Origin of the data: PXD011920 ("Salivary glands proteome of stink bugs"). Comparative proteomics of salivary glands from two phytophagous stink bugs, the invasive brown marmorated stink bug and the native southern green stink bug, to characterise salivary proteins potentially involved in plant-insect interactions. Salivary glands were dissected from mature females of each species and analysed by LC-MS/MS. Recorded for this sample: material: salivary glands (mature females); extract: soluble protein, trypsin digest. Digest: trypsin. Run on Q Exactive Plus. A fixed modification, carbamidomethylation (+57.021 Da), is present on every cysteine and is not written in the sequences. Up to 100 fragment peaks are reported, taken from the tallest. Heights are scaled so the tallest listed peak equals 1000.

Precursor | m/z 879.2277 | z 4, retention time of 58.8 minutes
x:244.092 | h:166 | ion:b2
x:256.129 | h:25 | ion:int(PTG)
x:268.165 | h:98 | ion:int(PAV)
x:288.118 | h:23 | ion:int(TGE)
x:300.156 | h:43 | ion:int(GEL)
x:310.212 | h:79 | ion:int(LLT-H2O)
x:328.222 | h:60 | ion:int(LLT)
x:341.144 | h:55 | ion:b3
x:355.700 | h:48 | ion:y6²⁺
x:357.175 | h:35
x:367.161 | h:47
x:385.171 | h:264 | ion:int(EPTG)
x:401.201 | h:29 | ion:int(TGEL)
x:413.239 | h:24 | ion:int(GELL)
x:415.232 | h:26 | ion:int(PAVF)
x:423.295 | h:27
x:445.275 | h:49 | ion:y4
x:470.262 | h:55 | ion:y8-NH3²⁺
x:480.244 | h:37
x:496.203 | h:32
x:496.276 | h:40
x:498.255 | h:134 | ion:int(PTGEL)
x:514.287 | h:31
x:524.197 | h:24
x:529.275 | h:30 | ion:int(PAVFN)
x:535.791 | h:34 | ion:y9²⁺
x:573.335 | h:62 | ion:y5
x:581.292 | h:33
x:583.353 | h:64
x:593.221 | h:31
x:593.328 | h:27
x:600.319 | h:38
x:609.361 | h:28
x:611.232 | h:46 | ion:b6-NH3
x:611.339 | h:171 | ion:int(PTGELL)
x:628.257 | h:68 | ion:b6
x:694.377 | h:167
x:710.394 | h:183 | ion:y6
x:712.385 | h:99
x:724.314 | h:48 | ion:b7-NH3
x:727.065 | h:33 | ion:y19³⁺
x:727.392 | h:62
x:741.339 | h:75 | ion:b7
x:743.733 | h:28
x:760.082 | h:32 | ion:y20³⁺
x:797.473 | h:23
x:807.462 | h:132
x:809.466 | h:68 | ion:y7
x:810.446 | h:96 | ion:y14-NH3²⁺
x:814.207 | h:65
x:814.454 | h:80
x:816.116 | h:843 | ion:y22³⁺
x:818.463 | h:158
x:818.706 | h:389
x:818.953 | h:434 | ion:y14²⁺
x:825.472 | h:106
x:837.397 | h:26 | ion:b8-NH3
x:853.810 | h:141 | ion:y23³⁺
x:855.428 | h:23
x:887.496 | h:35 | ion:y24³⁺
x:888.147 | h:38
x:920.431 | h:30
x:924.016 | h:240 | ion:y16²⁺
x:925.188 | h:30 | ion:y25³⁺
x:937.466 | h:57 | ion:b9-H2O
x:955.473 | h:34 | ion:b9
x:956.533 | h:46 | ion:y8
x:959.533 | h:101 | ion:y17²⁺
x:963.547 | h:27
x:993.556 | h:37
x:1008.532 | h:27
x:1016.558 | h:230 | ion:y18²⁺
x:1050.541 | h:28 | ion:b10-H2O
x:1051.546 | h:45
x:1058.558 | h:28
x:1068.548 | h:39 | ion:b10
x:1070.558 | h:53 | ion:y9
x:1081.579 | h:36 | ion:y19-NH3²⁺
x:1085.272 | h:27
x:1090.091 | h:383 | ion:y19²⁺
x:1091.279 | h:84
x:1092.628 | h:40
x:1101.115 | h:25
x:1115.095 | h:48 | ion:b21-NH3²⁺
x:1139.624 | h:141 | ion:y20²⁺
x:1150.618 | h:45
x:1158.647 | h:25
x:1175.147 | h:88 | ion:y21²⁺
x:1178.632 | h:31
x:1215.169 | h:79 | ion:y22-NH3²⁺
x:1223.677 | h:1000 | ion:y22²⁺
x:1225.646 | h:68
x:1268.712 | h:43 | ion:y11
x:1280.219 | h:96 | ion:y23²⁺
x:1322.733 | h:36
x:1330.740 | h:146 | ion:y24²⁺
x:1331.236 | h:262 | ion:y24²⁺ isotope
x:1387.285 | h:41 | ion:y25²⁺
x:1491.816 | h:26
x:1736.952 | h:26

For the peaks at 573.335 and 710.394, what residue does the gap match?
Difference 137.059, in line with histidine (H) (residue mass 137.059).

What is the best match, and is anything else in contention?
NEPTGELLTLPAVFNAPIRPDVVNFVHQNIAK, probability 0.99

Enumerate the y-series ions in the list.
y4, y5, y6, y7, y8, y9, y11, y14, y16, y17, y18, y19, y20, y21, y22, y23, y24 and y25.

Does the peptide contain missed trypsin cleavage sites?
Missed cleavages: none.